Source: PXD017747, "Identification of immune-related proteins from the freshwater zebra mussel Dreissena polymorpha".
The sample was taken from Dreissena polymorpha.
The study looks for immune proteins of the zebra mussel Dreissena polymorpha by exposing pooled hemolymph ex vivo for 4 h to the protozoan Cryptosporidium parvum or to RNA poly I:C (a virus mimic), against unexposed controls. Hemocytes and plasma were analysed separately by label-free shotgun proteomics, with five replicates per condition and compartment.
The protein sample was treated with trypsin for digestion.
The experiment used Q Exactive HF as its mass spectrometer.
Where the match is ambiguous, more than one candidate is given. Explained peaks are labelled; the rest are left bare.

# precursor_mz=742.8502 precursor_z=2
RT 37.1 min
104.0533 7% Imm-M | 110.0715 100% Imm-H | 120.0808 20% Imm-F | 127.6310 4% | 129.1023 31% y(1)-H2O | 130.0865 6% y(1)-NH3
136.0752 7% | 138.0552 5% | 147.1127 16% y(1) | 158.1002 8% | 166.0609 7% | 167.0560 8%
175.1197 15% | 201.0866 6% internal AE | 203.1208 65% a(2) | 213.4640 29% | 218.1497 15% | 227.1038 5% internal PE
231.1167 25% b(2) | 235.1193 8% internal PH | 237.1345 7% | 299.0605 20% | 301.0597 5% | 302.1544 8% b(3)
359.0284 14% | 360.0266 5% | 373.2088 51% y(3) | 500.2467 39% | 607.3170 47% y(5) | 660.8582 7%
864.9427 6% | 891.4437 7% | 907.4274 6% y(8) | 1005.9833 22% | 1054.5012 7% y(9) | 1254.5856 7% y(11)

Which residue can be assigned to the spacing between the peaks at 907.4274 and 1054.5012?
The match is phenylalanine (F): gap 147.0738, residue mass 147.0684.

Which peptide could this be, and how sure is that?
MVAEFNADPHPEK
Probability: 0.90

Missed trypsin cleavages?
No missed sites.